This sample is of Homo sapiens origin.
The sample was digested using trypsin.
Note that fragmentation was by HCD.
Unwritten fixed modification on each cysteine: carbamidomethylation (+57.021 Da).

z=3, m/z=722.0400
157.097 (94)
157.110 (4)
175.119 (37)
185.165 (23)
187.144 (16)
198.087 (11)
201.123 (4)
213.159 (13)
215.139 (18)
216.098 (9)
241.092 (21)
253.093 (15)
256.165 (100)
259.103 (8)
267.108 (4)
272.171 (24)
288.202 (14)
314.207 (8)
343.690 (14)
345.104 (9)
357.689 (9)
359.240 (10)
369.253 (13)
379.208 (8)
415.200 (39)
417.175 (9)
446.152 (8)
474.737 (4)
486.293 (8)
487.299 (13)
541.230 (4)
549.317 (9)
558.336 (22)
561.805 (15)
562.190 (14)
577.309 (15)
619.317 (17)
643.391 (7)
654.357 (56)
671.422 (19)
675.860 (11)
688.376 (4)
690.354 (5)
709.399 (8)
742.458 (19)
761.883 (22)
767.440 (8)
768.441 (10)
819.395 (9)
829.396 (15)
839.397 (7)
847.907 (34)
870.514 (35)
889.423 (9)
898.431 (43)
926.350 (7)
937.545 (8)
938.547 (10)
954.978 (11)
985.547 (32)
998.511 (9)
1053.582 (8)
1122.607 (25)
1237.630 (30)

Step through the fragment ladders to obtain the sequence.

The precursor appears at m/z 722.0400 with charge 3+; its neutral mass is 2163.098 Da.

y ions in order from the C-terminus, measured from water plus a proton (19.018):
y1 175.119: +156.101 = R
y2 288.202: +113.083 = L/I
y3 359.240: +71.038 = A
y4 487.299: +128.059 = Q
y5 558.336: +71.037 = A
y6 671.422: +113.086 = L/I
y7 742.458: +71.036 = A
y8 870.514: +128.056 = Q
y9 985.547: +115.033 = D
y10 1122.607: +137.060 = H
y11 1237.630: +115.023 = D
The last y ion falls 926.48 short of MH+, which corresponds to a gap that this step does not resolve

Beginning at a proton (1.007), read the b ions from the N-terminus:
b? 157.097: +156.090 = maybe R, or G + V; order not shown
b? 256.165: +99.068 = V
b? 369.253: +113.088 = L/I

b 369.253 plus y 1237.630 differs from the neutral mass plus two protons by 558.23 = a gap that this step does not resolve

The steps fix {156.090}VL{558.23}DHDQALAQALR, where a mass stands for residues that they leave open. Read L as L or I.

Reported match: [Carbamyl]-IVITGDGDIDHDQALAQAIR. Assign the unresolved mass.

156.090 = [Carbamyl]-I (calculated 156.090)
558.23 = TGDGDI (calculated 558.229)
Peptide mass: 2163.092 Da (calculated).

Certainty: near certain
Fragment matches:
175.119: y1 +R
288.202: y2 +I
359.240: y3 +A
487.299: y4 +Q
558.336: y5 +A
671.422: y6 +L
742.458: y7 +A
870.514: y8 +Q
985.547: y9 +D
1122.607: y10 +H
561.805: y10 2+
1237.630: y11 +D
619.317: y11 2+
675.860: y12 2+ +I
761.883: y14 2+ +GD
819.395: y15 2+ +D
847.907: y16 2+ +G
898.431: y17 2+ +T
954.978: y18 2+ +I
157.097: b1 +[Carbamyl]-I
256.165: b2 +V
369.253: b3 +I
157.110: y1-H2O
889.423: y17-H2O 2+
185.165: int(VI-CO)
187.144: int(IT-CO)
213.159: int(VI)
215.139: int(IT)
253.093: int(DH)
314.207: int(VIT)
345.104: int(GDGD)